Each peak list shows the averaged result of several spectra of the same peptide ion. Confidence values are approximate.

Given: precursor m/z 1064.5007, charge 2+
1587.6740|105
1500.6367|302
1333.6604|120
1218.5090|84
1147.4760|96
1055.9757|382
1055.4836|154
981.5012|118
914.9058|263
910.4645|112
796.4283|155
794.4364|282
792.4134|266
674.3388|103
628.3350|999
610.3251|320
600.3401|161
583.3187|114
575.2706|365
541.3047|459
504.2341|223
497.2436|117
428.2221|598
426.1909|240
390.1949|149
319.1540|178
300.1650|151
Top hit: IWQLSPANADDNEVANAN[Deamidated]GK
Conf.: 0.98
Alternative assignments: none
Chemical formula: C90H138N26O34 | Bond coverage: 12 of 19 | Order taken from the database: I1-W2, P6-A7, D10-E13, N18-K20
Annotation: 319.1540 -> y3; 390.1949 -> y4; 504.2341 -> y5; 575.2706 -> y6; 674.3388 -> y7; 1147.4760 -> y11; 1218.5090 -> y12; 1500.6367 -> y15; 1587.6740 -> y16; 914.9058 -> y18++; 300.1650 -> b2; 428.2221 -> b3; 541.3047 -> b4; 628.3350 -> b5; 796.4283 -> b7; 910.4645 -> b8; 981.5012 -> b9; 610.3251 -> b5-H2O; 600.3401 -> a5; 1055.4836 -> precursor-H2O++; 1055.9757 -> precursor-NH3++

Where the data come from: Species: Zea mays. Fragmentation used: CID.